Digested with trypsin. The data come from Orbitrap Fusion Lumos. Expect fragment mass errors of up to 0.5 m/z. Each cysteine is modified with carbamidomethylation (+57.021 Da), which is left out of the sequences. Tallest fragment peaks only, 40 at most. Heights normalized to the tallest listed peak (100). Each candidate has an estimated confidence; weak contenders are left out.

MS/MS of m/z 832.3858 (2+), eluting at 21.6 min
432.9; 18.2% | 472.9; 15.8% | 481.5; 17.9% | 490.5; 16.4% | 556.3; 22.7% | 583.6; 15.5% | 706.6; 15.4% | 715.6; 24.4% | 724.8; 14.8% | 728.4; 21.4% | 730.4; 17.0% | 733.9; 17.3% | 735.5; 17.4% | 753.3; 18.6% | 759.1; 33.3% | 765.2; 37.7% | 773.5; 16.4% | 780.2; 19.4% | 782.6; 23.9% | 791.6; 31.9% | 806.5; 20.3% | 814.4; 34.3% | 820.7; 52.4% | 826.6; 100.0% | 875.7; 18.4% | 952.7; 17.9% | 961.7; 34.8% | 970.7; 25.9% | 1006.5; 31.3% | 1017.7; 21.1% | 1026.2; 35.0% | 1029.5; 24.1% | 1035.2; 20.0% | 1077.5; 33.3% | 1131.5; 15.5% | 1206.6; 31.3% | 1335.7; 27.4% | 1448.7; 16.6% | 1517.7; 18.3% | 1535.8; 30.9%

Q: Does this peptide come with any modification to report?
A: No, there is none to report.

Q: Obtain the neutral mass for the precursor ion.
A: Computed: 1662.757 Da. Method: (m/z − 1.00728) × 2.

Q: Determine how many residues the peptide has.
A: The peptide has 15 residues.

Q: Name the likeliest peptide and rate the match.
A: KSLEEAGDQATEEEK
Match confidence: almost certain

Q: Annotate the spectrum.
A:
- y6, 706.6
- b7, 715.6
- y9, 1006.5
- b10, 1029.5
- y10, 1077.5
- y11, 1206.6
- y12, 1335.7
- y13, 1448.7
- b14, 1517.7
- y14, 1535.8

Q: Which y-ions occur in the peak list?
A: y6, y9, y10, y11, y12, y13 and y14.

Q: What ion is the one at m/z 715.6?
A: m/z 715.6 is identified as b7, representing the first 7 residues (KSLEEAG), charge 1+.

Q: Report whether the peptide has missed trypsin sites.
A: 1, namely after K1.